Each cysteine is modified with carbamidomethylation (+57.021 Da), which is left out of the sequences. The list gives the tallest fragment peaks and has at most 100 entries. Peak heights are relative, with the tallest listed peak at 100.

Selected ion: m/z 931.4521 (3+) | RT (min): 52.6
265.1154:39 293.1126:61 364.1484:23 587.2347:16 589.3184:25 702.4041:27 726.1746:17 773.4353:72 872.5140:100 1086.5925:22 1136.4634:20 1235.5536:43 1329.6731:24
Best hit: YEAYGWHTQVVEGGEDVVAIEEAIK
Reliability: fairly confident
Mods: none; Monoisotopic mass: 2791.3341 Da; Backbone bonds with an ion: 10 of 24; Protein match: Transketolase (RAM_14275, A0A9R0NVE1); Protein's organism: Amycolatopsis mediterranei; Neutral mass: 2791.334 Da; Order not fixed by the main ion series: Y1-E2, Y4-Q9, V11-E12, G13-E15, D16-V17, E21-K25
Assigned peaks: a2 = 265.12 | b2 = 293.11 | b3 = 364.15 | y5 = 589.32 | y6 = 702.40 | y7 = 773.44 | y8 = 872.51 | y10 = 1086.59 | b9 = 1136.46 | b10 = 1235.55 | y13 = 1329.67

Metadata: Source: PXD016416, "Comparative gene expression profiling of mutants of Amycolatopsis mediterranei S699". The sample comes from Amycolatopsis mediterranei S699. Sample details: material: cells. The protein sample was treated with trypsin for digestion. Analysis was carried out on Q Exactive.